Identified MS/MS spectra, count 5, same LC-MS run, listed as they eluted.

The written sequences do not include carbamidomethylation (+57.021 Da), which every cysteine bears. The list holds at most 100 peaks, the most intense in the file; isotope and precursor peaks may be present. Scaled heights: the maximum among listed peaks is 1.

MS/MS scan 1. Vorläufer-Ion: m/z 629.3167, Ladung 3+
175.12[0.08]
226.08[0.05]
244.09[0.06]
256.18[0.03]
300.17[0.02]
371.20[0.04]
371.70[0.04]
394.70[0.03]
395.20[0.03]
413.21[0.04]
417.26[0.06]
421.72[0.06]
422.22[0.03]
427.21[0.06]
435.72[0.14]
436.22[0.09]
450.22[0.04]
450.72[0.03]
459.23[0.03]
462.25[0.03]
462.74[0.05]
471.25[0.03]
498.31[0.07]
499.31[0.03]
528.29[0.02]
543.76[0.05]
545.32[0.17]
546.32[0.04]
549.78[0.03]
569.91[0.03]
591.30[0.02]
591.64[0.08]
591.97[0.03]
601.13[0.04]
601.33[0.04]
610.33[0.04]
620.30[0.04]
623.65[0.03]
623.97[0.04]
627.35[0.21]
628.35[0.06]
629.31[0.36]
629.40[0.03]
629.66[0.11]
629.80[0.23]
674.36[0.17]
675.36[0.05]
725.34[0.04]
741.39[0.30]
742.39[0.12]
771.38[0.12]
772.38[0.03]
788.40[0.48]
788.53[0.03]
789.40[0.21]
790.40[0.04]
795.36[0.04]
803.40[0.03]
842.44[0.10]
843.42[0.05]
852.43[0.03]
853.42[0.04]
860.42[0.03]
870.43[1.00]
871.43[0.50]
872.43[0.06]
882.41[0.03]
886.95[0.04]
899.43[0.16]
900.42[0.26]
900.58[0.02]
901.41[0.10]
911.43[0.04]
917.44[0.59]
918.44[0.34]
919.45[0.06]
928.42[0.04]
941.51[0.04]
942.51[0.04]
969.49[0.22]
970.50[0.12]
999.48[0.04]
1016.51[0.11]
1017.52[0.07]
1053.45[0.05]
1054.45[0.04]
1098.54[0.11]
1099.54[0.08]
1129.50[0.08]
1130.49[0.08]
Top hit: VRELENEVENEQK(gg)R
Match probability: 99%
Intensity explained: 77%
Species: Mus musculus
Neutral mass: 1884.928 Da
Marked peaks: y1 = 175.12; internal-EN-H2O = 226.08; internal-EN = 244.09; b2 = 256.18; b6++ = 371.20; b6++ M+1 = 371.70; y5++ = 394.70; y5++ M+1 = 395.20; y2 = 417.26; b7-NH3++ = 427.21; b7++ = 435.72; b7++ M+1 = 436.22; y6-H2O++ = 450.22; y6-H2O++ M+1 = 450.72; y6++ = 459.23; b4 = 498.31; b4 M+1 = 499.31; y3-NH3 = 528.29; y3 = 545.32; y3 M+1 = 546.32; b9++ = 549.78; b5-NH3 = 610.33; p-NH3+++ = 623.65; b5 = 627.35; b5 M+1 = 628.35; y4 = 674.36; b6 = 741.39; b6 M+1 = 742.39; y5-NH3 = 771.38; y5-NH3 M+1 = 772.38; y5 = 788.40; y5 M+1 = 789.40; y5 M+2 = 790.40; a7 = 842.44; b7-H2O = 852.43; b7-NH3 = 853.42; b7 = 870.43; b7 M+1 = 871.43; b7 M+2 = 872.43; y6-H2O = 899.43; y6-NH3 = 900.42; y6-NH3 M+1 = 901.41; y6 = 917.44; y6 M+1 = 918.44; y6 M+2 = 919.45; a8 = 941.51; a8 M+1 = 942.51; b8 = 969.49; b8 M+1 = 970.50; y7-NH3 = 999.48; y7 = 1016.51; y7 M+1 = 1017.52; b9 = 1098.54; b9 M+1 = 1099.54

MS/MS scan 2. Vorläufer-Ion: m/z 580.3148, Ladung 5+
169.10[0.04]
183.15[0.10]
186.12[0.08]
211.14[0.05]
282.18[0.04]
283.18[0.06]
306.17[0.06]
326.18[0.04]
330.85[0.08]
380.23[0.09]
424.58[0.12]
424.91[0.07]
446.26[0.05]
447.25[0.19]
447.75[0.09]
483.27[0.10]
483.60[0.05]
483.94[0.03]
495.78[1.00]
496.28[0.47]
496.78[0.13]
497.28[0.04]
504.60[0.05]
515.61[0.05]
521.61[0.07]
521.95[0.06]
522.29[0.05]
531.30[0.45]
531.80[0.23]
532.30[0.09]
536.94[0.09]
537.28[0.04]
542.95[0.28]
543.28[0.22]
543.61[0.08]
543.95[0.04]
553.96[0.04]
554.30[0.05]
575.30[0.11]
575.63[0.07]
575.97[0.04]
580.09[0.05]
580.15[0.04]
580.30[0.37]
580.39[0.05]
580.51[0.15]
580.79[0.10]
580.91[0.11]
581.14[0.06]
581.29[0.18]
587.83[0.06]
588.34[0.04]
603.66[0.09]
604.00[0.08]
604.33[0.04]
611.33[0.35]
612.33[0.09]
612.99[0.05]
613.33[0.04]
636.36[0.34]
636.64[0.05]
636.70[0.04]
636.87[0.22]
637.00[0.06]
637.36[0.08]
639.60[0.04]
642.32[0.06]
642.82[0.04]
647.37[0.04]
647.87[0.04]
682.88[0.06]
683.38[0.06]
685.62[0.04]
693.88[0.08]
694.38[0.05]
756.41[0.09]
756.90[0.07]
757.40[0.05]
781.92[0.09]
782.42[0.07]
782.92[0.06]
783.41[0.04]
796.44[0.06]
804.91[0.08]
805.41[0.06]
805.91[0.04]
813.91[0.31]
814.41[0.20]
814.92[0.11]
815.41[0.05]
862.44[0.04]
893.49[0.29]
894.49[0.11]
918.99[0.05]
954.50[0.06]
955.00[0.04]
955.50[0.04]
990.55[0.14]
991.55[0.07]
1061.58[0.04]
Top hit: GTGKPSRPSKPTVAM(ox)DPIAPPGKPQNPR
Match probability: 90%
Intensity explained: 75%
Species: Mus musculus
Neutral mass: 2896.538 Da
Marked peaks: internal-AP = 169.10; internal-PI-CO = 183.15; internal-GK = 186.12; internal-PI = 211.14; internal-PIA = 282.18; internal-GKP = 283.18; y5++ = 306.17; b4-H2O = 326.18; y9+++ = 330.85; internal-PPGK = 380.23; y12+++ = 424.58; y12+++ M+1 = 424.91; y8++ = 447.25; y8++ M+1 = 447.75; y9++ = 495.78; y9++ M+1 = 496.28; y9++ M+2 = 496.78; y9++ M+3 = 497.28; b15+++ = 504.60; y10++ = 531.30; y10++ M+1 = 531.80; y10++ M+2 = 532.30; b16+++ = 542.95; b16+++ M+1 = 543.28; b16+++ M+2 = 543.61; b16+++ M+3 = 543.95; b17+++ = 575.30; b17+++ M+1 = 575.63; b17+++ M+2 = 575.97; y11++ = 587.83; y11++ M+1 = 588.34; y5 = 611.33; y5 M+1 = 612.33; b18+++ = 612.99; b18+++ M+1 = 613.33; y12++ = 636.36; y12++ M+1 = 636.87; y12++ M+2 = 637.36; b13++ = 647.37; b13++ M+1 = 647.87; b14++ = 682.88; b14++ M+1 = 683.38; y13++ = 693.88; y13++ M+1 = 694.38; b15++ = 756.41; b15++ M+1 = 756.90; b15++ M+2 = 757.40; y7 = 796.44; b16-H2O++ = 804.91; b16-H2O++ M+1 = 805.41; b16-H2O++ M+2 = 805.91; b16++ = 813.91; b16++ M+1 = 814.41; b16++ M+2 = 814.92; b16++ M+3 = 815.41; b17++ = 862.44; y8 = 893.49; y8 M+1 = 894.49; b18++ = 918.99; b19++ = 954.50; b19++ M+1 = 955.00; b19++ M+2 = 955.50; y9 = 990.55; y9 M+1 = 991.55; y10 = 1061.58

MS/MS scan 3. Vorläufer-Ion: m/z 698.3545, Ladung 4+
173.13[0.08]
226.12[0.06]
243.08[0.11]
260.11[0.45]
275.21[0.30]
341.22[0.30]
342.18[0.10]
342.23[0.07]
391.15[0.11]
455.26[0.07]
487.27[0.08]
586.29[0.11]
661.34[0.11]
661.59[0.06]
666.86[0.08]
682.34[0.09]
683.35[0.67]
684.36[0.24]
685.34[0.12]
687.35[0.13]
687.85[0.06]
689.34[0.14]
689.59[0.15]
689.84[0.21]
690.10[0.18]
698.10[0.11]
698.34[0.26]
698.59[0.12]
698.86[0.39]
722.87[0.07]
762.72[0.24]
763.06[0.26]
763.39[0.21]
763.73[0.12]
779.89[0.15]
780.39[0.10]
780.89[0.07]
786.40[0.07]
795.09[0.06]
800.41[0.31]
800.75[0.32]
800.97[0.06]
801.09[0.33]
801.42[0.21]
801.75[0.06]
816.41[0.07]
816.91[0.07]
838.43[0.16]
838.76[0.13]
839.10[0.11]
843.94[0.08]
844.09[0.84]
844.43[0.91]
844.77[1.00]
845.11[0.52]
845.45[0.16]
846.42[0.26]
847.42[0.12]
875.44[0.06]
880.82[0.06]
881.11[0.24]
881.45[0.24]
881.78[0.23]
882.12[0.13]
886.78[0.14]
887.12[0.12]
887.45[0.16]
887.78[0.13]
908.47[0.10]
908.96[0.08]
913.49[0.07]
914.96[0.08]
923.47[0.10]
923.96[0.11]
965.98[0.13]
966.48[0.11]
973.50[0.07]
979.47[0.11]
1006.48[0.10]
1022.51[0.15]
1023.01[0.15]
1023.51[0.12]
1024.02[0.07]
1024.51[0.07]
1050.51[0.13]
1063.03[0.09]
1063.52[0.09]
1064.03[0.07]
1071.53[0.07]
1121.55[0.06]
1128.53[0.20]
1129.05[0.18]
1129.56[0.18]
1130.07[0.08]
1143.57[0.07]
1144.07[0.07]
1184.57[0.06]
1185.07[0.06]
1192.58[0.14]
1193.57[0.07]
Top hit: VTAK(gg)TEGGTTVTVKDDQVYPMNPPK
Match probability: 98%
Intensity explained: 14%
Species: Mus musculus
Neutral mass: 2789.389 Da
Marked peaks: a2 = 173.13; y3 = 341.22; y6++ = 342.18; y4 = 455.26; y5 = 586.29; y6 = 683.35; y6 M+1 = 684.36; y14++ = 816.41; y14++ M+1 = 816.91; y7 = 846.42; y7 M+1 = 847.42; b17-NH3++ = 914.96; b17++ = 923.47

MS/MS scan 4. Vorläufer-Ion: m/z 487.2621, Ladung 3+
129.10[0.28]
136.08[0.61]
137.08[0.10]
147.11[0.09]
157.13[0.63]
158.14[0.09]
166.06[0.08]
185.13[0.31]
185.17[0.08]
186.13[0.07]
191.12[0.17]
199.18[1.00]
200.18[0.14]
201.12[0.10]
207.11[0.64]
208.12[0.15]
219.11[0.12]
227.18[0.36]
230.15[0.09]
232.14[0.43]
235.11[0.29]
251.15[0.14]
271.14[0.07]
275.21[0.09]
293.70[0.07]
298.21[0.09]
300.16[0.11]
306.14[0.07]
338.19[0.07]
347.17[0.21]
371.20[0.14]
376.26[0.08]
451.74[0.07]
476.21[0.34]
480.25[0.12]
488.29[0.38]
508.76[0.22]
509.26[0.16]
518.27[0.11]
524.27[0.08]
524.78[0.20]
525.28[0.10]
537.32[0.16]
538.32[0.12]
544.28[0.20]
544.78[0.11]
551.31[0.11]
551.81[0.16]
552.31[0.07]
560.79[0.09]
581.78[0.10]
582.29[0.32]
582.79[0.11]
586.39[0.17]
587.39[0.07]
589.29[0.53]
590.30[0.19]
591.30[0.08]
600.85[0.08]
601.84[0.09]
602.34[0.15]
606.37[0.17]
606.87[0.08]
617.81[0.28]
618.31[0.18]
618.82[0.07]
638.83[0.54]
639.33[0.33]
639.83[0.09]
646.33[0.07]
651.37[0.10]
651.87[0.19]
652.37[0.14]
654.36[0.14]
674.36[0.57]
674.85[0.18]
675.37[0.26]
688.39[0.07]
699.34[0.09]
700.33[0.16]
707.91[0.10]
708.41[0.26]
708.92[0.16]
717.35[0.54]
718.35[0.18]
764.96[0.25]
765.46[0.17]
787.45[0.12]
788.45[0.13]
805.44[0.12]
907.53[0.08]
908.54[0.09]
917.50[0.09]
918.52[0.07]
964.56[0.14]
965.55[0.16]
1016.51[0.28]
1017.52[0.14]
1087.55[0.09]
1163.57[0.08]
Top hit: LALDMEIHAYRK
Match probability: 99%
Intensity explained: 16%
Species: Mus musculus
Neutral mass: 1458.764 Da
Marked peaks: y1-H2O = 129.10; imm. Y = 136.08; imm. Y M+1 = 137.08; y1 = 147.11; a2 = 157.13; a2 M+1 = 158.14; b2 = 185.13; b2 M+1 = 186.13; b3 = 298.21; y8++ = 524.27; y4 = 537.32; y4 M+1 = 538.32; b5 = 544.28; y9++ = 581.78; y6 = 787.45

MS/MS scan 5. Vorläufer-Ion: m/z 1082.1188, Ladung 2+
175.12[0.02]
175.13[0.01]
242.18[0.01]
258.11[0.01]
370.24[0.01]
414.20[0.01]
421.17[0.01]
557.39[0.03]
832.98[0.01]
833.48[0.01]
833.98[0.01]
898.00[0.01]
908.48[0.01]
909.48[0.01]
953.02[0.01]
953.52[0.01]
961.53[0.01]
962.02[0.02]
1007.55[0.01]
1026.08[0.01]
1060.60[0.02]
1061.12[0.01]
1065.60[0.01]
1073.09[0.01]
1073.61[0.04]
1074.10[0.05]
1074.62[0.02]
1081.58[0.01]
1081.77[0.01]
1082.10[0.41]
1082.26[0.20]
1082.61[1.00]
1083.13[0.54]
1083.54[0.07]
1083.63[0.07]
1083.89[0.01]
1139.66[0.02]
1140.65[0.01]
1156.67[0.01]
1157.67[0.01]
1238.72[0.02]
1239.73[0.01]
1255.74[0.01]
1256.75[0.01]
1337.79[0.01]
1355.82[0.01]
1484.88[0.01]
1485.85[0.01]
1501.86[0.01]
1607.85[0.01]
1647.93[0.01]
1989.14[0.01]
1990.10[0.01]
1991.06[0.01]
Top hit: LKQEYFVVAATLQDIIRR
Match probability: 90%
Intensity explained: 15%
Neutral mass: 2162.223 Da
Marked peaks: y1 = 175.12; b2 = 242.18; internal-QE = 258.11; b3 = 370.24; internal-QEY = 421.17; y4 = 557.39; y14++ = 832.98; y14++ M+1 = 833.48; b7 = 908.48; b7 M+1 = 909.48; y16-NH3++ = 953.02; y16-NH3++ M+1 = 953.52; y16++ = 961.53; y16++ M+1 = 962.02; b8 = 1007.55; b9-H2O = 1060.60; p-H2O++ = 1073.09; p-NH3++ = 1073.61; p-NH3++ M+1 = 1074.10; y10-NH3 = 1139.66; y10 = 1156.67; y10 M+1 = 1157.67; y11-NH3 = 1238.72; y11-NH3 M+1 = 1239.73; y11 = 1255.74; y11 M+1 = 1256.75; y12-NH3 = 1337.79; y13-NH3 = 1484.88; y13 = 1501.86; y14-NH3 = 1647.93; b17 = 1989.14

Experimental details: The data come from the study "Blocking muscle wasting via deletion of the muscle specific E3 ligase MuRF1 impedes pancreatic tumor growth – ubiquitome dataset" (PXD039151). Sample origin: Mus musculus. Experimental condition: material: tibialis anterior muscle (pooled); extract: diGly (K-ε-GG) ubiquitin remnant peptide enrichment. The protease used was trypsin. Instrument used: Orbitrap Fusion Lumos. Fragmentation used: HCD.